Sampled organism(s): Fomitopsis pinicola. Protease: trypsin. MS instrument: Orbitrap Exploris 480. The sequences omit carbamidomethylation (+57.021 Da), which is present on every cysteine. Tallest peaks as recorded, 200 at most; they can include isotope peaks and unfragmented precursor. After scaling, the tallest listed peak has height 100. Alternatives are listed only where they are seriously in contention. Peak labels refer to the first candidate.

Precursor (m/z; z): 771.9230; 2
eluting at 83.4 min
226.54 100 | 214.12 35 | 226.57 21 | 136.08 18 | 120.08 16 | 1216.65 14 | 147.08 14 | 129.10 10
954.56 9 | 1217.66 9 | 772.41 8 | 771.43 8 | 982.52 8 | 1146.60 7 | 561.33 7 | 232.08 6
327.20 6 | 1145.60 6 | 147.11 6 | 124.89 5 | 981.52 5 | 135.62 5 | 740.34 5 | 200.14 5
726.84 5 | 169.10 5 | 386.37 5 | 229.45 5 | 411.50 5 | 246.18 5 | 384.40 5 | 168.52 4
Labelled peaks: 147.11 y1, 246.18 y2, 561.33 y5, 1145.60 y10, 1216.65 y11, 214.12 b2, 327.20 b3, 982.52 b9, 129.10 y1-H2O, 1146.60 y10 13C, 1217.66 y11 13C
Sequences that fit: {"VNLADDLQISLDVK": "high"}
Modifications: none | Precursor mass error: +0.9 ppm | Matched intensity: 30% | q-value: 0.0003 | From protein: Oxidative stress survival Svf1-like protein (FOMPIDRAFT_96051, S8G5T7) | Residues: 142-155 | Observed mass: 1541.831 Da | Order taken from the database: V1-N2, D5-I9, S10-D12